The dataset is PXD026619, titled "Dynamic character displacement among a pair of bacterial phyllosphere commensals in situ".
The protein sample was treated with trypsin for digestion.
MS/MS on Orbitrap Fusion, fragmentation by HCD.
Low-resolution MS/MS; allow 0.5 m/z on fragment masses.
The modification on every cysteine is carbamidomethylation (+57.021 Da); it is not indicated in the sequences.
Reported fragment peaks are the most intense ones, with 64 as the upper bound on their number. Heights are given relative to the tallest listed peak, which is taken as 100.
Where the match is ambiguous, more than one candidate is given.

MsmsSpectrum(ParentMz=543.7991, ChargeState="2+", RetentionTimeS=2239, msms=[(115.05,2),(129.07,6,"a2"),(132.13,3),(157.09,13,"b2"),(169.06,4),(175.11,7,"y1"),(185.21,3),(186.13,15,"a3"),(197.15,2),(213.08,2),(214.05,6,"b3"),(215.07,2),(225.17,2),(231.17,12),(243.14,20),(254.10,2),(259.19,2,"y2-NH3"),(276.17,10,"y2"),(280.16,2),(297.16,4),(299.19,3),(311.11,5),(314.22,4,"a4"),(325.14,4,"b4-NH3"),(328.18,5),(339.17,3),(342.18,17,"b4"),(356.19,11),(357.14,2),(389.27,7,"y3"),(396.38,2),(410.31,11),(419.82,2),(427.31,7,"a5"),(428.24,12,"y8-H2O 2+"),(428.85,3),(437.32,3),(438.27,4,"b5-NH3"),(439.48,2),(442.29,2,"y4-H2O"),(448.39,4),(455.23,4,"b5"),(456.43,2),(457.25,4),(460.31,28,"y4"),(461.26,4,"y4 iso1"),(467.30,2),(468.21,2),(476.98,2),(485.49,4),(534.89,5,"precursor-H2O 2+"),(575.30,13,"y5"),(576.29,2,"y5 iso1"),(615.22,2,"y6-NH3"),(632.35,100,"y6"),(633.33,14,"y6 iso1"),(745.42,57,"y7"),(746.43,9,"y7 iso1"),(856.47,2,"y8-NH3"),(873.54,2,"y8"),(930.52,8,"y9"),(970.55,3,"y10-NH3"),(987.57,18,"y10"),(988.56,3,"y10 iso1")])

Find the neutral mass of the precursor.
Taking the proton mass 1.00728 off the m/z and then multiplying by 2 gives 1085.584 Da.

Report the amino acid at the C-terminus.
It is arginine (R).

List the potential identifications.
VGGQLGDAITR [very high, 99%]